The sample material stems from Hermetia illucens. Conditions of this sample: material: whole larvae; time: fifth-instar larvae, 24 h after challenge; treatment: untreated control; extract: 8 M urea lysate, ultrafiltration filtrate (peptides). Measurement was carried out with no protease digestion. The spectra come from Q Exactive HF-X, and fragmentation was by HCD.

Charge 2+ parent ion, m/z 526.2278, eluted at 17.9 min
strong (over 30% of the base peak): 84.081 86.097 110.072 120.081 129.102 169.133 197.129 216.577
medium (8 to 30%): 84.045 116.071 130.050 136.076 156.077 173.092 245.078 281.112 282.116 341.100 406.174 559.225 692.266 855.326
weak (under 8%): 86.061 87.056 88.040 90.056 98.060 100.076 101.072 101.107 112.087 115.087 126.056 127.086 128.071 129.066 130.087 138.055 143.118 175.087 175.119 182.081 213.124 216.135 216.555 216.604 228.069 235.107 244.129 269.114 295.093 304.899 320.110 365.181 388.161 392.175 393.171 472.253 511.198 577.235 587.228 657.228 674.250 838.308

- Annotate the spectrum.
  y1 +Y (182.081) | y2 +S (269.114) | y3 +H (406.174) | y5 +GN (577.235) | y6 +D (692.266) | y7 +Y (855.326) | b2 +PV (197.129) | b7++ (392.175) | y3-H2O (388.161) | y5-H2O (559.225) | y6-H2O (674.250) | y7-NH3 (838.308) | a2 (169.133) | imm. N (87.056) | imm. D (88.040) | imm. H (110.072) | imm. Y (136.076)

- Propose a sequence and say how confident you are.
  #1 PVYDGNHSY (confident)